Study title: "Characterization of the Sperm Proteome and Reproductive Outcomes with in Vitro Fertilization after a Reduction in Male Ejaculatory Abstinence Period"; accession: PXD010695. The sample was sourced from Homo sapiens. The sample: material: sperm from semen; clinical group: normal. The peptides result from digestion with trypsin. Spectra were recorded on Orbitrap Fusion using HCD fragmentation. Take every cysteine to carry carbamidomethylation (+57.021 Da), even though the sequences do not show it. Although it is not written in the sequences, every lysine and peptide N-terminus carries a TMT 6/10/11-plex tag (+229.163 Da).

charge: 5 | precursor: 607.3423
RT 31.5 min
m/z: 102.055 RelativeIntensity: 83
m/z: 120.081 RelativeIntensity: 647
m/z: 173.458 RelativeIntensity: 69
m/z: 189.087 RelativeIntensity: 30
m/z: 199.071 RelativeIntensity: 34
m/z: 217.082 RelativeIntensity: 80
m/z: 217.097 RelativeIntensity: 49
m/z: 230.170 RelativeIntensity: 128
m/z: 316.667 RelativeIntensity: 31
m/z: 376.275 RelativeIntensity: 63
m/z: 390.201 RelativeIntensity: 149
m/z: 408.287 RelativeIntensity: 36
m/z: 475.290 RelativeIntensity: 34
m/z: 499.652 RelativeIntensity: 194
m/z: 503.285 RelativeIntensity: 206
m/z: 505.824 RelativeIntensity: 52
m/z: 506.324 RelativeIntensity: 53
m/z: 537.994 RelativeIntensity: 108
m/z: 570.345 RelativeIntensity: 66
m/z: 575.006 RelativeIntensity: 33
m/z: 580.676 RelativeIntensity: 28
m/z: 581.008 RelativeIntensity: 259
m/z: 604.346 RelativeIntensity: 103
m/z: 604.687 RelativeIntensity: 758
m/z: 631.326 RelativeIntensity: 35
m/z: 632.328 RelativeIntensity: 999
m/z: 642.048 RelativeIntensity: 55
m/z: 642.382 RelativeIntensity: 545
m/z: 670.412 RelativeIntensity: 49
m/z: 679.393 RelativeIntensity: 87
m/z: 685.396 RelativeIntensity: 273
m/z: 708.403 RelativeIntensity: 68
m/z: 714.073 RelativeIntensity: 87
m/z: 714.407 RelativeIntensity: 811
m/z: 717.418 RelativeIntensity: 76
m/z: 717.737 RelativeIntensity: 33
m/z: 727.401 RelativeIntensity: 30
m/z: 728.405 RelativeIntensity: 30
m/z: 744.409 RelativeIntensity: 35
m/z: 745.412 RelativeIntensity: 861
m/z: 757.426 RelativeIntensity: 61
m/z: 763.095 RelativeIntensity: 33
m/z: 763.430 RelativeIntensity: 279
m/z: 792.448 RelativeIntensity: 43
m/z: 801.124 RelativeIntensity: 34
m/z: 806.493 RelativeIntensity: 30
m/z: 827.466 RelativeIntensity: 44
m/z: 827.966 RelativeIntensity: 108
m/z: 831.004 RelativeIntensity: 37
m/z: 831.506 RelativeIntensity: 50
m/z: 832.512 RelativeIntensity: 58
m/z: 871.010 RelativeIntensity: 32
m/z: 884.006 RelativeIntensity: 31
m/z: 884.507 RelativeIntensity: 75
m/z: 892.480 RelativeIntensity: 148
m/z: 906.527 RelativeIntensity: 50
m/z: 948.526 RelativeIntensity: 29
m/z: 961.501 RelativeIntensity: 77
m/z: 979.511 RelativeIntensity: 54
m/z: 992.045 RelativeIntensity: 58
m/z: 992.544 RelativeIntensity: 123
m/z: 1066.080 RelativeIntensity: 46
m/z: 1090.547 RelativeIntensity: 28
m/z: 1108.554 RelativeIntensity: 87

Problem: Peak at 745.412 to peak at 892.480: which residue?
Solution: The residue matching the gap of 147.068 is phenylalanine (F), residue mass 147.068.

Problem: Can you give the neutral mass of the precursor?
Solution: Neutral mass: 3031.675 Da; formula: (m/z − 1.00728) × 5.

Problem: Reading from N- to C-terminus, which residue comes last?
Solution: It is lysine (K).

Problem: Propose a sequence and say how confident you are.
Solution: {"CLELFSELAEDKENYKK": "99%"}

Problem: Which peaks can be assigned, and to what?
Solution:
102.06	imm(E)
120.08	imm(F)
189.09	internal-SE-CO
199.07	internal-SE-H2O
217.08	internal-SE
230.17	whole tag
376.28	y1+
390.20	b1+
475.29	a2+
499.65	y6+++
503.29	b2+
505.82	y4++
506.32	y4++ 13C
537.99	y7+++
570.35	y5++
581.01	y8+++
604.69	y9+++
632.33	b3+
642.38	y10+++
685.40	y11+++
714.41	y12+++
717.42	a4+
727.40	b4-H2O+
745.41	b4+
763.43	y13+++
801.12	y14+++
806.49	y7++
871.01	y8++
892.48	b5+
906.53	y9++
961.50	b6-H2O+
979.51	b6+
1090.55	b7-H2O+
1108.55	b7+

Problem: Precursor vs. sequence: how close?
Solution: The mass error is +1.3 ppm, as the calculated m/z is 607.3415.

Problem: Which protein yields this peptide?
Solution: Heat shock protein HSP 90-beta (HSP90AB1, P08238), residues 412 to 428.

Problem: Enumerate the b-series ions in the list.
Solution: b1, b2, b3, b4, b5, b6 and b7.